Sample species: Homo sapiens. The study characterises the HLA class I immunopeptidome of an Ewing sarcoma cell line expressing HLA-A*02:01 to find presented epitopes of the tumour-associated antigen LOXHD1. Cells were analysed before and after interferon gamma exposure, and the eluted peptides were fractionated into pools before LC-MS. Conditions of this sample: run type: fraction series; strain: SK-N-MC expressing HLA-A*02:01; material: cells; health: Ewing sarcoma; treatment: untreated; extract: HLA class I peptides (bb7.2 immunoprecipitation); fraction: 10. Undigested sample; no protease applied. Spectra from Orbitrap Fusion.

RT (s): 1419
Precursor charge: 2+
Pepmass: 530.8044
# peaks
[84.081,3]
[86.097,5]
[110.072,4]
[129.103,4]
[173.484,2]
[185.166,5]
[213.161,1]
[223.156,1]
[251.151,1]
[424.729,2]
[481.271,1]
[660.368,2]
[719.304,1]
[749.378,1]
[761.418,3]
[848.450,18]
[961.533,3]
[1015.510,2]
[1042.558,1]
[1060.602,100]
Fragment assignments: 660.37 = y5, 761.42 = y6 +T, 848.45 = y7 +S, 424.73 = y7 2+, 961.53 = y8 +L, 481.27 = y8 2+, 213.16 = b2 +VL, 185.17 = a2, 1060.60 = precursor, 84.08 = imm(K-NH3), 86.10 = imm(L/I)
Match: VLSTEERKV
Estimated probability: 99%
Other contenders: none
Formula: C45H81N13O16
Calculated mass: 1059.5924 Da
Explained intensity: 89%
Bonds covered: 4 of 8
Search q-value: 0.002
Source protein: WD repeat and HMG-box DNA-binding protein 1 (WDHD1, O75717)
Measured neutral mass: 1059.594 Da
Residues the ladder does not order: E5-V9